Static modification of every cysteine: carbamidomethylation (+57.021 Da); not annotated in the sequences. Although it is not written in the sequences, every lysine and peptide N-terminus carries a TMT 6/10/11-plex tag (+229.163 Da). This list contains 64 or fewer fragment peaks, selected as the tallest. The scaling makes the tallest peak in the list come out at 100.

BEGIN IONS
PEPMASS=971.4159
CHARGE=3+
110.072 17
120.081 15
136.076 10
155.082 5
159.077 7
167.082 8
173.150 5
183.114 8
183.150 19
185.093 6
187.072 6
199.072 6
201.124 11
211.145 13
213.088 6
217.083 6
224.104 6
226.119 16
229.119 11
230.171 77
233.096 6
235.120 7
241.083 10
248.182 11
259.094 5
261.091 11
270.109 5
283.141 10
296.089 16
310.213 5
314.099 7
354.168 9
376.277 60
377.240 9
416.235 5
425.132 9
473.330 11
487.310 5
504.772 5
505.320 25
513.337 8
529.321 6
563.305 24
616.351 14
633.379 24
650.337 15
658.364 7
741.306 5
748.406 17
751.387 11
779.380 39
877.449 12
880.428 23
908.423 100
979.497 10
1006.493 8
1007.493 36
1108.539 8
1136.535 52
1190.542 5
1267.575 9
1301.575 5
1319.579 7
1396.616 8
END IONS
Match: FGESEEVEMEVES(+79.97)DEEDQEK
Confidence: 0.99
Next best: -
PTMs: phosphorylation on S13 | Elemental formula: C112[13C]8H185N24[15N]2O53PS | Calculated mass: 2911.2248 Da | Explained intensity: 74% | Backbone bonds with an ion: 15 of 19 | Order not fixed by the main ion series: G2-E3, V11-D14
Interpreted peaks: 376.277 (y1), 505.320 (y2), 633.379 (y3), 748.406 (y4), 877.449 (y5), 1006.493 (y6), 377.240 (b1), 563.305 (b3), 650.337 (b4), 779.380 (b5), 908.423 (b6), 1007.493 (b7), 1136.535 (b8), 1267.575 (b9), 1396.616 (b10), 487.310 (y2-H2O), 616.351 (y3-NH3), 1190.542 (y8-H3PO4), 1319.579 (y9-H3PO4), 751.387 (a5), 880.428 (a6), 979.497 (a7), 1108.539 (a8), 159.077 (int(GE-CO)), 187.072 (int(GE)), 199.072 (int(ES-H2O)), 201.124 (int(EV-CO)), 217.083 (int(ES)), 229.119 (int(EV)), 233.096 (int(EM-CO)), 241.083 (int(EE-H2O)), 259.094 (int(EE)), 261.091 (int(EM)), 120.081 (F immonium), 230.171 (tag ion)

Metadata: Sample origin: Mus musculus. The sample: strain: C57BL/6J; material: pancreatic islets.